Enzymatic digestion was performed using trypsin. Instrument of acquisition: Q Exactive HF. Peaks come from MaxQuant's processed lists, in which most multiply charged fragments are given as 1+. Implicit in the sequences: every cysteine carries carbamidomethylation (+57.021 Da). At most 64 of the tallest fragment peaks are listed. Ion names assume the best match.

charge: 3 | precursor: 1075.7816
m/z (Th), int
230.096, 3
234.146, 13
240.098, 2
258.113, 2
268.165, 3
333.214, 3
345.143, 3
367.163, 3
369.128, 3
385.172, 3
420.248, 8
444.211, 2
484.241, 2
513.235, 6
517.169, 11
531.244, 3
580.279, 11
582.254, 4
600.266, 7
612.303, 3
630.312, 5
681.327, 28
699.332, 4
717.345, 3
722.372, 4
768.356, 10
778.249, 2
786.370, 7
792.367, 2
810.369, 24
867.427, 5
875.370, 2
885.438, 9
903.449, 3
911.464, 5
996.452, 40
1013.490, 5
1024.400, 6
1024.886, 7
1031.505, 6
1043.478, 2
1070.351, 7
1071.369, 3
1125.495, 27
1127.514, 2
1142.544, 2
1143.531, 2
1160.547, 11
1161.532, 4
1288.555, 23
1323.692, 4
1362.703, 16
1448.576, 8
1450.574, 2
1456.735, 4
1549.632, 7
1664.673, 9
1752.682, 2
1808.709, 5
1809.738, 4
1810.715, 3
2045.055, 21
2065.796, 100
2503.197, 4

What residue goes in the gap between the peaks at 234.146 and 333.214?
Difference 99.068, in line with valine (V) (residue mass 99.068).

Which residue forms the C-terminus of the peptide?
K, that is, lysine.

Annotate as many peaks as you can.
234.15	y2
333.21	y3
420.25	y4
580.28	y5
681.33	y6
810.37	y7
996.45	y8
1125.50	y9
1288.56	y10
1448.58	y11
1549.63	y12
1664.67	y13
1808.71	y15
2065.80	y17
630.31	b6
717.35	b7
903.45	b9
1031.51	b10
1160.55	b11
792.37	y7-H2O
1024.40	y17-H2O 2+
1024.89	y17-NH3 2+
268.17	b3-H2O
484.24	b5-H2O
612.30	b6-H2O
699.33	b7-H2O
786.37	b8-H2O
885.44	b9-H2O
1013.49	b10-H2O
1142.54	b11-H2O
1143.53	b11-NH3
345.14	SEQ internal
444.21	VSEQ internal
517.17	PCGSD internal

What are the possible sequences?
1. VSVSEQSSVQEPCGSDTCYEWETCSVSK | very strong, 99%

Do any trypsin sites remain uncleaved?
Zero missed sites.

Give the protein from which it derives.
Complement component C6 isoform X1 (c6.2, A0AC58I891), residues 821 to 848 (other genes whose proteins hold it: 1).

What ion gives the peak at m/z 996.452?
Peak at m/z 996.452, assigned y8: the last 8 residues (WETCSVSK), charge 1+.

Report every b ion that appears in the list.
b6, b7, b9, b10 and b11.